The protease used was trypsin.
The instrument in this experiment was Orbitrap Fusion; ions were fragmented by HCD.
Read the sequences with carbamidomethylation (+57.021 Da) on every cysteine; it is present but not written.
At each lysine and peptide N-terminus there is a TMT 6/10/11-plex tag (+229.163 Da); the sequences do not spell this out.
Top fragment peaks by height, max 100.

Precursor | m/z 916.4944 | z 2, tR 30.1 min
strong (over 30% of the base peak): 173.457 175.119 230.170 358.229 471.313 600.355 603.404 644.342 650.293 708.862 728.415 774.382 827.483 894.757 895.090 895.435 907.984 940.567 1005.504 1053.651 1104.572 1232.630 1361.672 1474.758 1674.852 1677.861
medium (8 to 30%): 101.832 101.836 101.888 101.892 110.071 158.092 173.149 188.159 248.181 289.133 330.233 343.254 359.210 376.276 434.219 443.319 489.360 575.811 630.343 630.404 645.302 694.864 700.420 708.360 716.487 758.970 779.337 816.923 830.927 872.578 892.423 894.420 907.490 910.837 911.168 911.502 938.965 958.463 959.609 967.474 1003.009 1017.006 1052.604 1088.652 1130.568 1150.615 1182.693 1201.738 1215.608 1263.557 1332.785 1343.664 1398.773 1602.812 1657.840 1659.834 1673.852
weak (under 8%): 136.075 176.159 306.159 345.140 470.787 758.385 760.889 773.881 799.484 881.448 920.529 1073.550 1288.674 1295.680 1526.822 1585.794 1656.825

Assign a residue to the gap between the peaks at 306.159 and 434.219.
Taking the difference yields 128.060, in agreement with glutamine (Q), residue mass 128.059.

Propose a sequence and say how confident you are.
* QIEQVLIESEQMR - confident

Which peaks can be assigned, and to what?
y1-NH3 (158.092) | y1 (175.119) | intact tag (230.170) | y2-NH3 (289.133) | y2 (306.159) | a1 (330.233) | internal-SEQ (345.140) | b1 (358.229) | y3 (434.219) | a2 (443.319) | b2 (471.313) | b3 (600.355) | y5 (650.293) | a4 (700.420) | b4 (728.415) | y6 (779.337) | a5 (799.484) | b5 (827.483) | y7 (892.423) | p-H2O^2 (907.490) | p-NH3^2 (907.984) | b6 (940.567) | y8 (1005.504) | b7 (1053.651) | y9 (1104.572) | b8 (1182.693) | y10-NH3 (1215.608) | y10 (1232.630) | y11-H2O (1343.664) | y11 (1361.672) | b10 (1398.773) | y12 (1474.758) | b11 (1526.822)